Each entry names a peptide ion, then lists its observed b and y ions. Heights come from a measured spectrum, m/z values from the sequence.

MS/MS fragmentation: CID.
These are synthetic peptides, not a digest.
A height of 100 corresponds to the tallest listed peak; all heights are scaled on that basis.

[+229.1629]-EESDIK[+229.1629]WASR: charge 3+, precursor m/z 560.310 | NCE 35
175.119; 2 y1 / 333.188; 1 y3 / 359.213; 3 b1 / 438.766; 3 y5++ / 488.255; 6 b2
495.308; 100 y6++ / 519.267; 3 y4 / 575.287; 1 b3 / 580.832; 14 b6++ / 596.338; 11 y8++
660.859; 7 y9++ / 673.871; 9 b7++ / 690.314; 43 b4 / 709.390; 16 b8++ / 752.906; 21 b9++
803.398; 1 b5

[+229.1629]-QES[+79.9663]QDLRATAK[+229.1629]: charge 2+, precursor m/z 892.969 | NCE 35
358.229; 29 b1 / 376.276; 42 y1 / 444.795; 24 y6++ / 447.313; 48 y2 / 487.271; 96 b2
502.309; 14 y7++ / 548.361; 31 y3 / 566.338; 6 y8++ / 619.398; 100 y4 / 649.837; 69 y9++
654.270; 16 b3 / 669.816; 7 b9++ / 705.335; 64 b10++ / 714.358; 15 y10++ / 775.499; 65 y5
782.328; 32 b4 / 888.583; 16 y6 / 897.355; 5 b5 / 1003.610; 21 y7 / 1010.439; 14 b6
1131.668; 60 y8 / 1166.540; 27 b7 / 1237.578; 29 b8 / 1298.667; 43 y9 / 1409.662; 37 b10
1427.709; 14 y10

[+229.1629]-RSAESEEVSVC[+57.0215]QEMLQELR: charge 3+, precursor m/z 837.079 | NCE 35
288.203; 20 y2 / 337.195; 6 b4++ / 380.711; 6 b5++ / 386.271; 3 b1 / 417.246; 17 y3
445.232; 30 b6++ / 473.303; 7 b2 / 509.754; 83 b7++ / 544.340; 3 b3 / 545.304; 39 y4
559.288; 54 b8++ / 602.804; 100 b9++ / 603.784; 27 y9++ / 652.338; 41 b10++ / 653.318; 10 y10++
658.388; 39 y5 / 673.383; 13 b4 / 696.834; 3 y11++ / 732.354; 47 b11++ / 746.368; 9 y12++
760.415; 9 b5 / 789.429; 60 y6 / 796.383; 31 b12++ / 810.890; 10 y13++ / 860.904; 76 b13++
875.411; 4 y14++ / 889.458; 11 b6 / 918.471; 53 y7 / 918.927; 29 y15++ / 926.424; 51 b14++
983.448; 47 y16++ / 1018.500; 29 b7 / 1046.530; 66 y8 / 1062.483; 3 y18++ / 1111.517; 71 b17++
1117.569; 29 b8 / 1168.059; 30 b18++ / 1204.601; 16 b9 / 1206.561; 79 y9 / 1303.669; 21 b10
1305.629; 20 y10 / 1392.661; 21 y11 / 1463.700; 1 b11 / 1491.729; 6 y12 / 1620.772; 1 y13

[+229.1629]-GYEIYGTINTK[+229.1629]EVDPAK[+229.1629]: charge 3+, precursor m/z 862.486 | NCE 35
287.192; 1 b1 / 376.276; 11 y1 / 447.313; 2 y2 / 450.255; 1 b2 / 544.366; 47 y3
579.298; 6 b3 / 622.884; 1 y7++ / 659.393; 3 y4 / 673.408; 3 y8++ / 692.382; 5 b4
730.430; 3 y9++ / 758.461; 3 y5 / 786.972; 5 y10++ / 837.496; 1 y11++ / 849.977; 2 b11++
855.445; 1 b5 / 887.504; 2 y6 / 914.498; 8 b12++ / 947.538; 4 y13++ / 964.032; 3 b13++
1004.080; 1 y14++ / 1013.514; 5 b7 / 1021.546; 100 b14++ / 1068.601; 7 y15++ / 1070.072; 3 b15++
1105.591; 4 b16++ / 1126.598; 1 b8 / 1150.133; 1 y16++ / 1240.641; 1 b9

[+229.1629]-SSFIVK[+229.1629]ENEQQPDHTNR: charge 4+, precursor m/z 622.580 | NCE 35
195.608; 2 y3++ / 214.770; 1 y5+++ / 247.121; 2 y6+++ / 264.138; 6 y4++ / 289.162; 4 y2
317.202; 2 b1 / 321.651; 2 y5++ / 370.178; 22 y6++ / 390.210; 10 y3 / 404.234; 2 b2
413.522; 2 y10+++ / 434.207; 4 y7++ / 456.536; 2 y11+++ / 498.236; 32 y8++ / 527.268; 26 y4
551.303; 25 b3 / 560.860; 51 b6++ / 562.758; 15 y9++ / 575.622; 8 y12+++ / 608.645; 37 y13+++
625.381; 5 b7++ / 642.295; 13 y5 / 646.339; 7 y14+++ / 664.387; 23 b4 / 682.403; 23 b8++
684.300; 10 y11++ / 695.362; 6 y15+++ / 700.037; 21 b14+++ / 724.373; 7 y16+++ / 733.720; 7 b15+++
739.348; 100 y6 / 746.924; 83 b9++ / 763.455; 12 b5 / 771.734; 14 b16+++ / 810.953; 36 b10++
862.929; 4 y12++ / 867.407; 9 y7 / 874.983; 44 b11++ / 912.464; 2 y13++ / 923.509; 2 b12++
969.006; 2 y14++ / 981.023; 4 b13++ / 995.465; 3 y8 / 1042.540; 1 y15++ / 1086.056; 1 y16++

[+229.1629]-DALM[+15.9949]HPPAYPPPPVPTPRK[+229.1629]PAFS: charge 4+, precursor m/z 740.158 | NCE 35
345.197; 1 b1 / 407.210; 2 b5++ / 455.736; 1 b6++ / 508.303; 4 y12+++ / 529.318; 3 b3
539.781; 3 b8++ / 540.654; 4 y13+++ / 573.005; 4 y14+++ / 615.364; 2 y9++ / 621.313; 16 b9++
669.839; 2 b10++ / 676.354; 7 b4 / 683.389; 2 y17+++ / 713.424; 4 y11++ / 715.740; 100 y18+++
718.366; 6 b11++ / 761.951; 12 y12++ / 810.477; 12 y13++ / 813.413; 21 b5 / 815.418; 2 b13++
859.004; 54 y14++ / 864.953; 2 b14++ / 871.812; 1 y22+++ / 910.465; 1 b6 / 913.479; 1 b15++
934.567; 5 y6 / 940.535; 8 y15++ / 976.054; 3 y16++ / 1024.580; 14 y17++ / 1031.620; 2 y7
1073.107; 5 y18++ / 1241.619; 2 b9

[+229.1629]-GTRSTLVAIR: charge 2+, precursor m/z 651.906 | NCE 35
287.192; 2 b1 / 288.203; 4 y2 / 359.240; 6 y3 / 388.239; 1 b2 / 423.256; 6 b6++
458.309; 7 y4 / 472.790; 11 b7++ / 508.309; 29 b8++ / 508.814; 21 y9++ / 544.340; 53 b3
564.851; 53 b9++ / 571.393; 9 y5 / 631.372; 100 b4 / 672.440; 8 y6 / 732.420; 7 b5
759.472; 19 y7 / 845.504; 4 b6 / 915.573; 1 y8 / 944.573; 11 b7 / 1015.610; 22 b8
1016.621; 11 y9 / 1128.694; 54 b9

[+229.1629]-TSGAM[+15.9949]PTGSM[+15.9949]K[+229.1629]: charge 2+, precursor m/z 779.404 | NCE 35
331.218; 15 b1 / 376.276; 27 y1 / 418.250; 13 b2 / 433.236; 6 y6++ / 475.271; 16 b3
506.754; 6 y7++ / 523.311; 8 y2 / 546.308; 39 b4 / 610.343; 6 y3 / 614.299; 7 y10++
667.365; 33 y4 / 693.344; 98 b5 / 768.412; 7 y5 / 790.397; 2 b6 / 865.465; 100 y6
891.444; 8 b7 / 948.466; 20 b8 / 1012.500; 17 y7 / 1035.498; 4 b9 / 1083.538; 11 y8
1140.559; 15 y9 / 1182.533; 9 b10 / 1227.591; 20 y10

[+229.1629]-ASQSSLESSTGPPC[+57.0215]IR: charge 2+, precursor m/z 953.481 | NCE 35
288.203; 2 y2 / 301.207; 19 b1 / 388.239; 10 b2 / 444.224; 2 y8++ / 448.234; 4 y3
487.740; 4 y9++ / 516.298; 22 b3 / 545.286; 8 y4 / 552.261; 2 y10++ / 603.330; 20 b4
608.803; 5 y11++ / 642.339; 39 y5 / 652.319; 2 y12++ / 690.362; 32 b5 / 699.361; 58 y6
759.865; 7 y14++ / 800.408; 38 y7 / 803.446; 36 b6 / 887.440; 37 y8 / 932.489; 100 b7
974.472; 98 y9 / 1019.521; 41 b8 / 1103.515; 41 y10 / 1106.553; 22 b9 / 1207.600; 27 b10
1216.599; 26 y11 / 1264.622; 43 b11 / 1303.631; 38 y12 / 1361.675; 7 b12 / 1390.663; 30 y13
1458.727; 1 b13 / 1518.722; 9 y14 / 1605.754; 31 y15 / 1618.758; 6 b14 / 1731.842; 18 b15

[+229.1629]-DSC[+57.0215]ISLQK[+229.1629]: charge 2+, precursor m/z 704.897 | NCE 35
345.197; 54 b1 / 376.276; 74 y1 / 432.229; 23 b2 / 504.334; 63 y2 / 592.260; 95 b3
617.418; 43 y3 / 792.376; 50 b5 / 817.534; 44 y5 / 905.460; 34 b6 / 977.565; 32 y6
1033.519; 65 b7 / 1064.597; 100 y7

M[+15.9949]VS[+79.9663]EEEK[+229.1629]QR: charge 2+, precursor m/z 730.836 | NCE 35
247.111; 8 b2 / 303.178; 5 y2 / 395.243; 11 y4++ / 414.109; 5 b3 / 459.764; 44 y5++
524.285; 100 y6++ / 543.152; 4 b4 / 607.784; 59 y7++ / 643.781; 10 b8++ / 657.319; 7 y8++
660.435; 54 y3 / 672.195; 9 b5 / 789.478; 17 y4 / 801.237; 11 b6 / 918.521; 19 y5
1047.563; 14 y6 / 1158.495; 6 b7 / 1214.562; 2 y7 / 1286.554; 6 b8

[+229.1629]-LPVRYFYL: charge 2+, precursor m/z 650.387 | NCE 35
295.165; 10 y2 / 343.254; 6 b1 / 348.242; 24 b4++ / 381.203; 1 y5++ / 429.774; 9 b5++
430.737; 1 y6++ / 440.307; 1 b2 / 442.234; 39 y3 / 479.263; 3 y7++ / 503.308; 28 b6++
539.375; 3 b3 / 584.839; 100 b7++ / 605.297; 7 y4 / 695.477; 5 b4 / 761.398; 4 y5
858.540; 48 b5 / 860.466; 2 y6 / 957.519; 11 y7 / 1005.608; 5 b6 / 1168.672; 3 b7

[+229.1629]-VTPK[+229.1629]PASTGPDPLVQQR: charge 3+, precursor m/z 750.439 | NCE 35
370.724; 3 y6++ / 430.286; 2 b2 / 431.236; 8 y3 / 442.802; 2 b4++ / 476.764; 4 y8++
491.328; 1 b5++ / 505.275; 7 y9++ / 527.339; 26 b3 / 530.305; 8 y4 / 555.799; 3 y10++
570.363; 28 b7++ / 599.315; 10 y11++ / 620.887; 28 b8++ / 634.833; 2 y12++ / 643.389; 3 y5
649.398; 47 b9++ / 683.360; 5 y13++ / 697.924; 8 b10++ / 740.441; 100 y6 / 755.438; 7 b11++
803.964; 2 b12++ / 855.468; 4 y7 / 860.506; 8 b13++ / 861.989; 4 y14++ / 884.597; 2 b4
910.040; 4 b14++ / 910.515; 8 y15++ / 952.521; 21 y8 / 961.039; 3 y16++ / 974.069; 3 b15++
1009.543; 19 y9 / 1038.099; 7 b16++ / 1052.687; 7 b6 / 1110.590; 6 y10 / 1139.719; 8 b7
1197.622; 5 y11 / 1240.767; 3 b8 / 1268.659; 2 y12 / 1297.788; 4 b9 / 1365.712; 4 y13

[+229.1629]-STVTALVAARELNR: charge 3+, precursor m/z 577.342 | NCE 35
175.119; 6 y1 / 289.162; 4 y2 / 317.202; 4 b1 / 379.717; 1 y6++ / 402.246; 22 y3
415.236; 2 y7++ / 418.250; 5 b2 / 464.770; 1 y8++ / 517.318; 14 b3 / 521.312; 2 y9++
531.289; 12 y4 / 556.830; 17 y10++ / 600.369; 19 b10++ / 607.354; 2 y11++ / 618.366; 11 b4
656.888; 7 y12++ / 664.890; 18 b11++ / 689.403; 46 b5 / 707.412; 12 y13++ / 721.432; 19 b12++
758.427; 2 y6 / 778.454; 100 b13++ / 802.487; 37 b6 / 829.464; 2 y7 / 901.556; 7 b7
972.593; 2 b8